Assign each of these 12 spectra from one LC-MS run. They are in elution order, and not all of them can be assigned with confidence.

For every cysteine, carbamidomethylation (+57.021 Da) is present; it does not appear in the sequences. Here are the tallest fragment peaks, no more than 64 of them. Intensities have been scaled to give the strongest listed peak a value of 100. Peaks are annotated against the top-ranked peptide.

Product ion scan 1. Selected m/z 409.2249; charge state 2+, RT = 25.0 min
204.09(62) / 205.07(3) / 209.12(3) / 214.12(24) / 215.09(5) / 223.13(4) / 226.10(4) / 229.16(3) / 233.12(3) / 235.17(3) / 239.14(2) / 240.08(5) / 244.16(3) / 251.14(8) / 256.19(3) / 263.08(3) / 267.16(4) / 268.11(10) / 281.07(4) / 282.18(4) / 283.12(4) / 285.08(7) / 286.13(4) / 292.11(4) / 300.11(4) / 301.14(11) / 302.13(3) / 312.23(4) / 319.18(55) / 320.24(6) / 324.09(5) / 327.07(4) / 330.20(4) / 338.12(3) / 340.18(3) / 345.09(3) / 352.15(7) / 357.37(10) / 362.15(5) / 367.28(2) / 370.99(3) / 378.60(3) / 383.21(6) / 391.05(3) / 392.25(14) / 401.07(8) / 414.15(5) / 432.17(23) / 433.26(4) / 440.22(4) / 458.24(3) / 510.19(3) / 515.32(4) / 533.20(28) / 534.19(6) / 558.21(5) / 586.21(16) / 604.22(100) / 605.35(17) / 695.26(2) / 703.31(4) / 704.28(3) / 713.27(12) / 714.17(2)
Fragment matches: {"y2 +GK": 204.09, "y3 +D": 319.18, "y4 +I": 432.17, "y5 +T": 533.20, "y6 +A": 604.22, "y7 +V": 703.31, "b2 +NV": 214.12, "b3 +A": 285.08, "y3-18": 301.14, "y4-18": 414.15, "b3-17": 268.11, "y6-18 or a6": 586.21, "y4 iso1": 433.26, "y5 iso1": 534.19, "y6 iso1": 605.35}
Likeliest peptide: NVATIDGK
P(correct): 0.99
Chemical formula: C34H60N10O13; Monoisotopic mass: 816.4341 Da; Protein's organism: Bacillus subtilis; Precursor neutral mass: 816.435 Da; Specificity: one end was not made by the enzyme

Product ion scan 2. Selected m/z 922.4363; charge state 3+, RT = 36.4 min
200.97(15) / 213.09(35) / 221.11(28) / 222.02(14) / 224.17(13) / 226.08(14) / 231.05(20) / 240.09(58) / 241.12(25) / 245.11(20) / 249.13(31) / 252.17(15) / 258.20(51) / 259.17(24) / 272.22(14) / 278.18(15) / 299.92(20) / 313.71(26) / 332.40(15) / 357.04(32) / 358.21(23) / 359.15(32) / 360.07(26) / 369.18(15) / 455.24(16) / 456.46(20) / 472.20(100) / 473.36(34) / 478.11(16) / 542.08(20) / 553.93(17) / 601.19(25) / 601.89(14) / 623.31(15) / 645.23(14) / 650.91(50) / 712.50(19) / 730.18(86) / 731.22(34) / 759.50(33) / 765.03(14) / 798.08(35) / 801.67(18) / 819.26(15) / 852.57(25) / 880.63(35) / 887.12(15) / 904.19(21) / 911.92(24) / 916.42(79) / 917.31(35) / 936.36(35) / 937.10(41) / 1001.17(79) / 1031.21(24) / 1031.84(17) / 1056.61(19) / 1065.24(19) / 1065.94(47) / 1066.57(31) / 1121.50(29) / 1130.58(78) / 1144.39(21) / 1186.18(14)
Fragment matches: {"y4": 472.20, "y5 +E": 601.19, "y6 +E": 730.18, "y8 +AD": 916.42, "y10 +ID": 1144.39, "y11(2+) +R": 650.91, "y15(2+)": 880.63, "y16(2+) +I": 937.10, "y18(2+) +EE": 1065.94, "y19(2+) +E": 1130.58, "b2 +KE": 258.20, "b3 +T": 359.15, "b9": 1121.50, "y2-17": 245.11, "y4-17": 455.24, "b2-18": 240.09, "y4 iso1": 473.36, "y6 iso1": 731.22, "y8 iso1": 917.31}
Likeliest peptide: KETFEEEIN(+0.98)QSERIDADEEPLSR
P(correct): 0.80
Could also be: KETFEEEINQ(+0.98)SERIDADEEPLSR (confidence 0.10)
The doubt is over which residue is modified.
Protein's organism: Bacillus subtilis; Precursor neutral mass: 2764.287 Da

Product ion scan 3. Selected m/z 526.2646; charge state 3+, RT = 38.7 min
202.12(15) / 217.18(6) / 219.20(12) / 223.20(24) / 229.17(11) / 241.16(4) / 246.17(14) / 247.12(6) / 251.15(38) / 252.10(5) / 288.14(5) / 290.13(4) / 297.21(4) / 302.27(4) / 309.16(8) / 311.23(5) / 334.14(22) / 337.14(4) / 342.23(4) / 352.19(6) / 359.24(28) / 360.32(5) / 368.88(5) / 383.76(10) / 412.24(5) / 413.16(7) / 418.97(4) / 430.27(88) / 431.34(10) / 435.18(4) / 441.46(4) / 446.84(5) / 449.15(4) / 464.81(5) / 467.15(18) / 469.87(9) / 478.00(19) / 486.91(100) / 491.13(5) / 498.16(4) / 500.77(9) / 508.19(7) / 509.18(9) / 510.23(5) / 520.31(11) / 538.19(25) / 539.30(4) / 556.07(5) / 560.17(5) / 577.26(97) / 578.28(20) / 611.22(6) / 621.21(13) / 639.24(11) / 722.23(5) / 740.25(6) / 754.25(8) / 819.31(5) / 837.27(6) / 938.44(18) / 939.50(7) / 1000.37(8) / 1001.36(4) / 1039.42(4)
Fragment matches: {"y2 +AR": 246.17, "y3 +I": 359.24, "y4 +A": 430.27, "y5 +F": 577.26, "y8 +DT(-18.01)Y": 938.44, "y8(2+)": 469.87, "y9 +T": 1039.42, "b2 +HL": 251.15, "b3 +T": 352.19, "b4 +D": 467.15, "b5 +A": 538.19, "b6 +T": 639.24, "b7 +D": 754.25, "b8 +T(-18.01)": 837.27, "b9 +Y": 1000.37, "b9(2+)": 500.77, "y2-17": 229.17, "y4-17": 413.16, "b3-18": 334.14, "b4-18": 449.15, "b6-18": 621.21, "b8-18": 819.31, "a2": 223.20, "a6": 611.22, "y3 iso1": 360.32, "y4 iso1": 431.34, "b5 iso1": 539.30, "y5 iso1": 578.28, "y8 iso1": 939.50, "b9 iso1": 1001.36}
Likeliest peptide: HLTDATDT(-18.01)YFAIAR
P(correct): 0.65
Could also be: HLTDATD(-18.01)TYFAIAR (confidence 0.15); HLTDAT(-18.01)DTYFAIAR (confidence 0.10)
The doubt is over which residue is modified.
Protein's organism: Bacillus subtilis; Precursor neutral mass: 1575.772 Da

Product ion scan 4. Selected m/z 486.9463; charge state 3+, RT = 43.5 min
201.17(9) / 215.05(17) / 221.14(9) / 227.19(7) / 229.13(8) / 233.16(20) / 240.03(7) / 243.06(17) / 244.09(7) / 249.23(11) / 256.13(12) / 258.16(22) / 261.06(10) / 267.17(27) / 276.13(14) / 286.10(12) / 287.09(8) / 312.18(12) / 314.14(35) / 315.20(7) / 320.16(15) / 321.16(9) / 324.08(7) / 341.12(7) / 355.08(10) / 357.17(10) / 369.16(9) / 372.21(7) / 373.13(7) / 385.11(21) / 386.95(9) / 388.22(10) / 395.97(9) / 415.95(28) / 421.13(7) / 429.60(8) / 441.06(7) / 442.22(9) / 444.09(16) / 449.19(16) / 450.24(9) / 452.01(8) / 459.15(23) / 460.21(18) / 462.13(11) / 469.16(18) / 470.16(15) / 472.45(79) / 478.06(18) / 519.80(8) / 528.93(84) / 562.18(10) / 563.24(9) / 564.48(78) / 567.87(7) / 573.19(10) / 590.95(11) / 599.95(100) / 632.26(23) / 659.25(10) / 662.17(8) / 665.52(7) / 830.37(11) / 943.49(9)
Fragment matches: {"y2 +EK": 276.13, "y4 +SV": 462.13, "y6 +GL": 632.26, "y7 +K(+70.04)": 830.37, "y7(2+)": 415.95, "y8 +L": 943.49, "y8(2+)": 472.45, "y9(2+) +I": 528.93, "y10(2+) +A": 564.48, "y11(2+) +A": 599.95, "y12(2+) +M": 665.52, "b2 +EM": 261.06, "y2-18": 258.16, "y3-18": 357.17, "b2-18": 243.06, "b3-18": 314.14, "b4-18": 385.11, "a2": 233.16}
Likeliest peptide: EMAAILK(+70.04)GLSVEK
P(correct): 0.55
Precursor neutral mass: 1457.817 Da

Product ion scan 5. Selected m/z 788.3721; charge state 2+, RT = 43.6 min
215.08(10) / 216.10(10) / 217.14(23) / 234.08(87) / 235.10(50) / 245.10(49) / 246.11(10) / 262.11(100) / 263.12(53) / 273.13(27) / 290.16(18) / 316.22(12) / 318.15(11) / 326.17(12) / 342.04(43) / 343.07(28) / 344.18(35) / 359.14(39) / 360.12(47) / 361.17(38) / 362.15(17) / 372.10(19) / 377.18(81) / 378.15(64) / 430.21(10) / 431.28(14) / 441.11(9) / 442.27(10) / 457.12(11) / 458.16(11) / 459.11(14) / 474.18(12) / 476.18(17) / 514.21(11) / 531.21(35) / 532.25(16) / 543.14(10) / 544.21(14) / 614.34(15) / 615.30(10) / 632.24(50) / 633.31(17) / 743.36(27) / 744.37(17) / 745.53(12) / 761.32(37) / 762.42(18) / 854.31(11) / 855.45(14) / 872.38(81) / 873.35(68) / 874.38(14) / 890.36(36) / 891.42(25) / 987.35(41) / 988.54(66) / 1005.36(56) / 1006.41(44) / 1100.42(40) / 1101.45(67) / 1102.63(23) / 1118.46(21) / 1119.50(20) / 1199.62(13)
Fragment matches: no ion series assigned
Likeliest peptide: unknown
Precursor neutral mass: 1574.730 Da

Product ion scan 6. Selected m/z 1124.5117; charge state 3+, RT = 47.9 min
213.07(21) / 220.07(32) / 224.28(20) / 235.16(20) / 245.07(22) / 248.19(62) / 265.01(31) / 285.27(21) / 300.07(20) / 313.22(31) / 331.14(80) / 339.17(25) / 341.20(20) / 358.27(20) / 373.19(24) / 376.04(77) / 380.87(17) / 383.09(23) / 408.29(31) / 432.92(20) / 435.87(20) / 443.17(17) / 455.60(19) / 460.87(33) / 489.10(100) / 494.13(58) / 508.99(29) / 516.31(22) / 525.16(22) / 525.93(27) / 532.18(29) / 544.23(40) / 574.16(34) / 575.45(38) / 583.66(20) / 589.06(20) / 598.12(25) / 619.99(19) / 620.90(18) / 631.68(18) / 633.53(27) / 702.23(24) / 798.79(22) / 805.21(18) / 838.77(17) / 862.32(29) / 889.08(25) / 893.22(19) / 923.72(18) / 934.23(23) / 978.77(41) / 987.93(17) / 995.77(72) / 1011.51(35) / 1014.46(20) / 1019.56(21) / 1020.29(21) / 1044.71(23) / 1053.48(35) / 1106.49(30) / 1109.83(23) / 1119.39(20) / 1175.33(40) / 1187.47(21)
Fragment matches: {"y2 +RR": 331.14, "y8(2+)": 494.13, "y16(2+)": 995.77, "y17(2+) +D": 1053.48, "y18(2+) +L": 1109.83, "y19(2+) +M": 1175.33, "b2 +SC": 248.19, "b3 +Q": 376.04, "b4 +L": 489.10, "b5 +M": 619.99, "b17(2+)": 1019.56, "y2-18": 313.22, "a2": 220.07}
Likeliest peptide: SCQLMMGITMLDQNNNWNTMPAHVHDRR via the M+1 peak
P(correct): 0.50
Could also be: SCQLMMGITMLDQNNNWN(+0.98)TMPAHVHDRR (confidence 0.10); SCQLMMGITMLDQNN(+0.98)NWNTMPAHVHDRR (confidence 0.10); SCQLMMGITMLDQN(+0.98)NNWNTMPAHVHDRR (confidence 0.10)
The extra dalton could be deamidation or an isotope peak.
Precursor neutral mass: 3370.513 Da (M+1 peak)

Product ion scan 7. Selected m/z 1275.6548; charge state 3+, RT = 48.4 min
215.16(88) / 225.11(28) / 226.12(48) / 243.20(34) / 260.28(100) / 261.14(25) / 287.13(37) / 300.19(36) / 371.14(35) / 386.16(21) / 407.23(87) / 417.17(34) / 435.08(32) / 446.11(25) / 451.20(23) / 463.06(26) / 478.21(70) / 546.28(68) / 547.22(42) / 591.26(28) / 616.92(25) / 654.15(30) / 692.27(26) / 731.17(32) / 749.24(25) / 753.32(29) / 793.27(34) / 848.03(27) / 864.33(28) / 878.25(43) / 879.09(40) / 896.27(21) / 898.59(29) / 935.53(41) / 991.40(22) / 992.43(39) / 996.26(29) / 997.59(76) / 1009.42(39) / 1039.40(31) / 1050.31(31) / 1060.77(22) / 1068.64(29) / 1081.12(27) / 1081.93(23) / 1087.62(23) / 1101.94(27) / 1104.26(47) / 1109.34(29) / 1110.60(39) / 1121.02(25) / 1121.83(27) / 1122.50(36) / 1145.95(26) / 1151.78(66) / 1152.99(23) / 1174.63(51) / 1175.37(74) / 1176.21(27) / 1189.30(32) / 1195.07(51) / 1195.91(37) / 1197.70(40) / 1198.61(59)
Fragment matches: {"y2 +LK": 260.28, "y3 +F": 407.23, "y4 +A": 478.21, "y5 +I": 591.26, "y6 +T": 692.27, "y7 +T": 793.27, "y8 +A": 864.33, "y9 +A": 935.53, "y10 +D": 1050.31, "y11 +T": 1151.78, "y16(2+)": 898.59, "y18(2+) +PT": 997.59, "y21(2+) +PKE": 1174.63, "y28(3+)": 1068.64, "y29(3+) +G": 1087.62, "b2 +EI": 243.20, "b3 +G": 300.19, "b4 +Y": 463.06, "b7 +TGQ": 749.24, "b8 +F": 896.27, "b9 +L": 1009.42, "b10 +I": 1122.50, "b21(2+)": 1198.61, "b2-18": 225.11, "b9-18": 991.40, "a2": 215.16}
Likeliest peptide: EIGYTGQFLIEPKPKEPTTHQYDTDAATTIAFLK via the M+1 peak
P(correct): 0.99
Chemical formula: C175H267N41O55; Monoisotopic mass: 3822.9356 Da; Protein's organism: Bacillus subtilis; Precursor neutral mass: 3823.943 Da (M+1 peak)

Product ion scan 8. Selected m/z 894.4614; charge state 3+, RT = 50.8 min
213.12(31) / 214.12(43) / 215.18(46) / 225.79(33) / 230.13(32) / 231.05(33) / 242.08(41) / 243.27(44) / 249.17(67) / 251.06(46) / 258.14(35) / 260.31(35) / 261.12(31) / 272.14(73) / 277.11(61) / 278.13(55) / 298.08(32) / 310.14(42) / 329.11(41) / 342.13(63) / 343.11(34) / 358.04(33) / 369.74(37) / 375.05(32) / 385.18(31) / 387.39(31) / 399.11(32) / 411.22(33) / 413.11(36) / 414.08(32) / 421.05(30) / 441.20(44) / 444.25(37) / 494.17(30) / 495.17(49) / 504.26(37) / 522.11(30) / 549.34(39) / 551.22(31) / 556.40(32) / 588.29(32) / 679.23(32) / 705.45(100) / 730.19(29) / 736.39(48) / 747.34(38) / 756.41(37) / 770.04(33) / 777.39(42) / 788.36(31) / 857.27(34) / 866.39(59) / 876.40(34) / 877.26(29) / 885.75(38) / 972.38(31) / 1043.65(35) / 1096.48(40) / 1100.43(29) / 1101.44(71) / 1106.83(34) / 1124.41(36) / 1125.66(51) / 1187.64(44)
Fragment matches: {"y8": 788.36, "y10 +AL": 972.38, "y11 +A": 1043.65, "y15(2+)": 730.19, "b6": 551.22, "b8 +LL": 777.39, "b26(2+)": 1187.64, "y12 or y23(2+)": 1100.43}
Likeliest peptide: GTYGTALLLAGSDDM(+15.99)PGAALLAGLGAMR via the M+2 peak
P(correct): 0.25
Could also be: KFELAASFLQHAQNAKYTEEDIK (confidence 0.25)
More than one sequence is compatible with the scan.
Precursor neutral mass: 2680.362 Da (M+2 peak)

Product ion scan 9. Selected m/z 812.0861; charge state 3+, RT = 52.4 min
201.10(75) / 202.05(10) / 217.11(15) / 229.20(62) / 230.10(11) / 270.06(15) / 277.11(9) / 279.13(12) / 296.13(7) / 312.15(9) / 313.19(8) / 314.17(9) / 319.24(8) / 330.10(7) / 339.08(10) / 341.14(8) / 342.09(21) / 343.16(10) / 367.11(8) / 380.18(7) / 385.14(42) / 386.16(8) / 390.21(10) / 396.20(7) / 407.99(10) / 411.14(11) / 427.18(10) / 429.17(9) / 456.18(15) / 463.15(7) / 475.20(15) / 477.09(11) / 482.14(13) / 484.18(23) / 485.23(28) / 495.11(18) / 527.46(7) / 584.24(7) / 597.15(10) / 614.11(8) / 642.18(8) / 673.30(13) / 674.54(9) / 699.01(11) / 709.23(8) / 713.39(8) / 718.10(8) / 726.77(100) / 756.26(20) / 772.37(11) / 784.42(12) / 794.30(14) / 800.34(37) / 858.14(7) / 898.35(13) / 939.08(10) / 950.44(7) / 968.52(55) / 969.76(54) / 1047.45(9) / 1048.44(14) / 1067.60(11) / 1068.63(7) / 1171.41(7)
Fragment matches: {"y5": 475.20, "y6 +K(+70.04)": 673.30, "y7 +V": 772.37, "y9 +PV": 968.52, "y10 +V": 1067.60, "y14(2+)": 726.77, "y15(2+) +F": 800.34, "y17(2+) +YD": 939.08, "y19(2+) +SE": 1047.45, "b2 +DL": 229.20, "b3 +L": 342.09, "b4 +S": 429.17, "y9-18": 950.44, "b4-18": 411.14, "a2": 201.10, "a3 or y3-17": 314.17, "y10 iso1": 1068.63}
Likeliest peptide: DLLSEYDFPGDDVPVVK(+70.04)GSALK
P(correct): 0.50
Could also be: DLLSEYDFPGDDVPVVKGSALK(+70.04) (confidence 0.30)
The doubt is over which residue is modified.
Protein's organism: Bacillus subtilis; Precursor neutral mass: 2433.236 Da

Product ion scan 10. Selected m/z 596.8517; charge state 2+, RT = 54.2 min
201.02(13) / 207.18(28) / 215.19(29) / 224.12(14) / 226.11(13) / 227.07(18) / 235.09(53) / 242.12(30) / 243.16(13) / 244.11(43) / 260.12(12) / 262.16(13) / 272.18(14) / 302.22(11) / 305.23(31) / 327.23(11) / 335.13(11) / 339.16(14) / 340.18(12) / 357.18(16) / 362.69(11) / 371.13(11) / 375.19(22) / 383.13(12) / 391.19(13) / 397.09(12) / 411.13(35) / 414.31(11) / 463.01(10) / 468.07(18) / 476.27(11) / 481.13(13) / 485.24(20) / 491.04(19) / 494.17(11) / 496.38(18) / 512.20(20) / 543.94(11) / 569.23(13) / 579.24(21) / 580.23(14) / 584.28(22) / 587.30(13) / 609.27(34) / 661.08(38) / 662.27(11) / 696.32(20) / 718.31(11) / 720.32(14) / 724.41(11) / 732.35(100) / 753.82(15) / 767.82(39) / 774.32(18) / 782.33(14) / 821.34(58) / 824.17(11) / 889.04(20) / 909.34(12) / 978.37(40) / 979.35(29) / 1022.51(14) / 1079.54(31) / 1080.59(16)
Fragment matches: {"y2 +PK": 244.11, "y3 +L": 357.18, "y4 +G": 414.31, "y5 +A": 485.24, "y6 +V": 584.28, "y9 +D(-18.01)DI": 909.34, "y10 +L": 1022.51, "y11 +G": 1079.54, "b6": 609.27, "y2-18": 226.11, "y2-17": 227.07, "y3-18": 339.16, "y11 iso1": 1080.59}
Likeliest peptide: LGLD(-18.01)DIVAGLPK
P(correct): 0.45
Could also be: LGLDD(-18.01)IVAGLPK (confidence 0.45)
The doubt is over which residue is modified.
Protein's organism: Bacillus subtilis; Precursor neutral mass: 1191.689 Da

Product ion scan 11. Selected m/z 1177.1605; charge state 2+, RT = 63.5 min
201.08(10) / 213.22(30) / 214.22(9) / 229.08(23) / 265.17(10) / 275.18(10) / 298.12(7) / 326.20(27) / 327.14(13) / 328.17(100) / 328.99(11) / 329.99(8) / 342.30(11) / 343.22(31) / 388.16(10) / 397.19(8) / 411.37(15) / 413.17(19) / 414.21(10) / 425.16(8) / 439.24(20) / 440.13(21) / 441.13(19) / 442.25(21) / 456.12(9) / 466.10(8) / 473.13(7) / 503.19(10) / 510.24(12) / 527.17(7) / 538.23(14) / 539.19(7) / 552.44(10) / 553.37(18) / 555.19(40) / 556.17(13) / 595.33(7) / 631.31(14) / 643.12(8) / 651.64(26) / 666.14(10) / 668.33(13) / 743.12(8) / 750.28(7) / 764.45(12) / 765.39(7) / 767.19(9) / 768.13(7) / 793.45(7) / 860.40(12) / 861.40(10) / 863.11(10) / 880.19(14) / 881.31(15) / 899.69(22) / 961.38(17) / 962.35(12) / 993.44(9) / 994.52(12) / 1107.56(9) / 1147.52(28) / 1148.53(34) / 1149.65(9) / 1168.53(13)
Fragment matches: {"y2 +KK": 275.18, "y3 +I": 388.16, "y4 +D": 503.19, "y6 +GA": 631.31, "y8 +TQ": 860.40, "y9 +T": 961.38, "y10 +W": 1147.52, "y14(2+)": 793.45, "y16(2+) +PD": 899.69, "b2 +VI": 213.22, "b3 +D": 328.17, "b4 +L": 441.13, "b5 +N(+0.98)": 556.17, "b8 +PDL": 881.31, "b9 +I": 994.52, "b10 +I": 1107.56, "b5-18": 538.23, "b7-18": 750.28, "a4": 413.17, "y9 iso1": 962.35}
Likeliest peptide: VIDLN(+0.98)PDLIIVWTTQGADIKK
P(correct): 0.85
Could also be: VIDLNPDLIIVWTTQGADIKK via the M+1 peak (confidence 0.05)
Chemical formula: C108H177N25O33; Monoisotopic mass: 2352.2941 Da; Protein's organism: Bacillus subtilis; Precursor neutral mass: 2352.306 Da

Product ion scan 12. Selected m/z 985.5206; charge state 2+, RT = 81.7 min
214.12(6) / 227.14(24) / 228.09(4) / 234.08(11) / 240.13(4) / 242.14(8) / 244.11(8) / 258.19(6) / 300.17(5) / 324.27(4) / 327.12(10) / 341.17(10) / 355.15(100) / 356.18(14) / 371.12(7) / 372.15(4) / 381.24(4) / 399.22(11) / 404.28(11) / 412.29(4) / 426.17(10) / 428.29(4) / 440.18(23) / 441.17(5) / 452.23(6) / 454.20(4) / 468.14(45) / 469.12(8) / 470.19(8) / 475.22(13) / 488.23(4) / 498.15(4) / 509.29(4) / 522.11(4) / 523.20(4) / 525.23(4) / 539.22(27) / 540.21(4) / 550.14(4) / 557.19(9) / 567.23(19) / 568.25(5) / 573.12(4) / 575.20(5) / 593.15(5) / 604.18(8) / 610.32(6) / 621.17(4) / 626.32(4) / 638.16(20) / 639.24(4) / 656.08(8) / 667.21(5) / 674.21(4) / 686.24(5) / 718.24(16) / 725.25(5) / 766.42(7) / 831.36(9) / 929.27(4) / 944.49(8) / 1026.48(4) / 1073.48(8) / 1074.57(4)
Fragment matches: {"y2 +SK": 234.08, "y4 +GI": 404.28, "y5 +A": 475.22, "y6 +E": 604.18, "y7 +N": 718.24, "y8 +L": 831.36, "y9 +L": 944.49, "y10 +E": 1073.48, "b2 +PE": 227.14, "b3 +Q": 355.15, "b4 +I": 468.14, "b5 +V": 567.23, "b8 +AGA": 766.42, "b10 +ME": 1026.48, "b5-17": 550.14, "b6-17": 621.17, "a3": 327.12, "a4": 440.18, "a5": 539.22, "a6": 610.32, "b6 or y12(2+)": 638.16, "b3 iso1": 356.18, "b4 iso1": 469.12, "b5 iso1": 568.25, "y10 iso1": 1074.57}
Likeliest peptide: PEQIVAGAMELLNEAGISK
P(correct): 0.99
Chemical formula: C85H144N22O29S; Monoisotopic mass: 1969.0190 Da; Protein's organism: Bacillus subtilis; Precursor neutral mass: 1969.027 Da; Specificity: one end was not made by the enzyme

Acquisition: Sample organism: Bacillus subtilis subsp. subtilis NCIB 3610 = ATCC 6051 = DSM 10. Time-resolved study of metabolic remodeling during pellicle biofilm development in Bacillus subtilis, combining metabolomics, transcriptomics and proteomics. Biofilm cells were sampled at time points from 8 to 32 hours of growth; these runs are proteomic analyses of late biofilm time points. Conditions of this sample: strain: NCIB 3610; material: pellicle biofilm cells; time: 28 h. Digestion enzyme: trypsin. Fragmentation was done with HCD. Fragment m/z values are accurate only to about 0.5.